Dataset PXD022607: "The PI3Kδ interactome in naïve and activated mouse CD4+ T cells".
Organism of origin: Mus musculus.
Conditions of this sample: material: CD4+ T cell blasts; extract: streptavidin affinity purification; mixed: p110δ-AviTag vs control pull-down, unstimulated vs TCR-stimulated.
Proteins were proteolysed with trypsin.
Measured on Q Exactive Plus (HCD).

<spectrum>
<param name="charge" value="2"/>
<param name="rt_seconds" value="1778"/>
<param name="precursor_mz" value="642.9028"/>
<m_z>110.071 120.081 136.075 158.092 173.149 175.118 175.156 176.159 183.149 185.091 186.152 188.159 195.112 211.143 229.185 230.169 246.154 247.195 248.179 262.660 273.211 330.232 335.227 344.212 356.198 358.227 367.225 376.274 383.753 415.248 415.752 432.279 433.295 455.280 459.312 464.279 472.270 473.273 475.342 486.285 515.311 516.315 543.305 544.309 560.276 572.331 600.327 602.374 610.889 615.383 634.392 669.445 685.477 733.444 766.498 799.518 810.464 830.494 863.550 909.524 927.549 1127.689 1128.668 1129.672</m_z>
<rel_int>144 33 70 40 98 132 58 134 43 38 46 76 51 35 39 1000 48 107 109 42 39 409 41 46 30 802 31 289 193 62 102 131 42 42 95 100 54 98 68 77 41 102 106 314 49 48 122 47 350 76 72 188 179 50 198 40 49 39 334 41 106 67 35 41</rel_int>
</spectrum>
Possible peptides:
  (+229.16)-QQNPLVK(+229.16)	95%
Modifications: a TMT 6/10/11-plex tag on the N-terminus and a TMT 6/10/11-plex tag on K7
Calculated mass: 1283.7967 Da
Error: -4.4 ppm
Intensity explained: 41%
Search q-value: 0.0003
From protein: m7GpppN-mRNA hydrolase (Dcp2, Q9CYC6)
Position in protein: 346-352
Measured neutral mass: 1283.791 Da
Matched peaks:
- 376.274: y1
- 475.342: y2
- 685.477: y4
- 799.518: y5
- 358.227: b1
- 486.285: b2
- 600.327: b3
- 810.464: b5
- 909.524: b6
- 330.232: a1
- 572.331: a3
- 634.392: precursor-NH3^2+
- 230.169: tag ion